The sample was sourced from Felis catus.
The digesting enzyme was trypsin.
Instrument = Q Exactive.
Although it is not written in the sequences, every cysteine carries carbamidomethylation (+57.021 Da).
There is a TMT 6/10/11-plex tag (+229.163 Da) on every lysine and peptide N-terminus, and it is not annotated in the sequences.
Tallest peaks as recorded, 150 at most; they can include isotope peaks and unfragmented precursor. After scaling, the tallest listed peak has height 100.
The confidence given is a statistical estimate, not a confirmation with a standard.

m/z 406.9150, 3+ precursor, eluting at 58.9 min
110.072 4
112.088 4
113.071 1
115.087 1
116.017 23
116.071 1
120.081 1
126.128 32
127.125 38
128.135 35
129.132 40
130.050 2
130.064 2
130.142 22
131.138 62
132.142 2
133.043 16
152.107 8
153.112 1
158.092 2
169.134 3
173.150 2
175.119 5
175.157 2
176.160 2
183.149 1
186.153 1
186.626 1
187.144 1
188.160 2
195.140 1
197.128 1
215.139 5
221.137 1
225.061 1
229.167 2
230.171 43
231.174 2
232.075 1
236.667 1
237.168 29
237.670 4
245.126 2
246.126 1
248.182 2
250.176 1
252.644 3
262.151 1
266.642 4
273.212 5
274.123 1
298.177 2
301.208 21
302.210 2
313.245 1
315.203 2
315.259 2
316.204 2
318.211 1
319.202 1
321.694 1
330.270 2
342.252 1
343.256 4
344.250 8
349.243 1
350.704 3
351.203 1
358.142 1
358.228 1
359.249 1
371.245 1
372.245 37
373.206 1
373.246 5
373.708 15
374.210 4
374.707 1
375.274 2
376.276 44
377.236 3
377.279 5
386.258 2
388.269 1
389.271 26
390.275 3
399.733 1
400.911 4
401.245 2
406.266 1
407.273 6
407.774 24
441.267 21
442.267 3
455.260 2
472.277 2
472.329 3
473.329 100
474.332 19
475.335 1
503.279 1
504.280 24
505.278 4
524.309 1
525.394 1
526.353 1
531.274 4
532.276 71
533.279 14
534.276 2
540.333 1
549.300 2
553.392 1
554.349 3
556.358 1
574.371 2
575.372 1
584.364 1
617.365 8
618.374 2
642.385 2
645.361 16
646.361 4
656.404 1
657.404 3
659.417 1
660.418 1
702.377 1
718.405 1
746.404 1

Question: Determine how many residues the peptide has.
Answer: The peptide is 7 residues long.

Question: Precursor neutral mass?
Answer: M = (m/z − 1.00728) × 3 = 1217.723 Da.

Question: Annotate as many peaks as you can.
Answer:
ion	m/z
y(1)+	376.276
y(2)+	473.329
y(2)++	237.168
y(3)+	574.371
b(1)+	301.208
b(2)+	372.245
b(3)+	532.276
b(4)+	645.361
b(5)+	746.404
y(1)-NH3+	359.249
a(1)+	273.212
a(2)+	344.250
a(3)+	504.280
a(4)+	617.365
prec-H2O+++	400.911
internal LT-CO	187.144
internal LT-H2O	197.128
internal LT	215.139
internal AC	232.075
internal CL-CO	246.126
internal CL	274.123
imm. C(cam)	133.043
intact tag	230.171
reporter	126.128
reporter	127.125
reporter	128.135
reporter	129.132
reporter	130.142
reporter	131.138
reporter isotope	132.142
intact tag isotope	231.174
y(2)++ isotope	237.670
b(1)+ isotope	302.210
b(2)+ isotope	373.246
y(1)+ isotope	377.279
prec-H2O+++ isotope	401.245
y(2)+ isotope	474.332
y(2)+ 2nd isotope	475.335
b(3)+ isotope	533.279
y(3)+ isotope	575.372
a(4)+ isotope	618.374
b(4)+ isotope	646.361

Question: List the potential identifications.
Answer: AACLTPK - 99%

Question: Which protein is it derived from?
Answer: Albumin (ALB, P49064), residues 199 to 205.

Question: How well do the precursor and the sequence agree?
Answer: The error is +2.0 ppm, given a calculated m/z of 406.9142.

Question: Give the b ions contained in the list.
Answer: b1, b2, b3, b4 and b5.